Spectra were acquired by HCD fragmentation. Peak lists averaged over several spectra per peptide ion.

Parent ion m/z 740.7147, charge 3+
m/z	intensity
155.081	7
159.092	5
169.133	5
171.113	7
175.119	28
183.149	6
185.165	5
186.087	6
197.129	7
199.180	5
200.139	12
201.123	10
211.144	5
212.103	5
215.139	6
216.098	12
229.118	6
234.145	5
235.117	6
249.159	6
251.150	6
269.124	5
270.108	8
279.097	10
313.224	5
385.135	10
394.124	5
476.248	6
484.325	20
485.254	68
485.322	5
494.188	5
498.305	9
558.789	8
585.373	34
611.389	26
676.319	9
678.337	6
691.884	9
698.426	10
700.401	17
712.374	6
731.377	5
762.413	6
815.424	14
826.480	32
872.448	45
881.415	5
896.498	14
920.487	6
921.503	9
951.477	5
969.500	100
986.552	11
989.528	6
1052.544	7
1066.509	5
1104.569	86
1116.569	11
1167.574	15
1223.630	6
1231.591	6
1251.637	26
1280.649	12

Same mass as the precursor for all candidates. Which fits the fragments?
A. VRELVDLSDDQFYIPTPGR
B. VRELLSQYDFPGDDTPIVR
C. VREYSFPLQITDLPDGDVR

It's B: VRELLSQYDFPGDDTPIVR.

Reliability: 99%
What each peak is: int(PG) (155.081); y1 (175.119); int(PI-CO) (183.149); int(LS) (201.123); int(PI) (211.144); int(SQ) (216.098); int(PGD) (270.108); int(YD) (279.097); int(PGDD) (385.135); y9-H2O^2+ (476.248); y4 (484.325); y9^2+ (485.254); y4 isotope (485.322); int(SQYD) (494.188); b4 (498.305); y10^2+ (558.789); y5 (585.373); b5 (611.389); b6 (698.426); y6 (700.401); y7 (815.424); b7 (826.480); y8 (872.448); y9 (969.500); b9 (1104.569); y10 (1116.569); a10 (1223.630); y11 (1231.591); b10 (1251.637)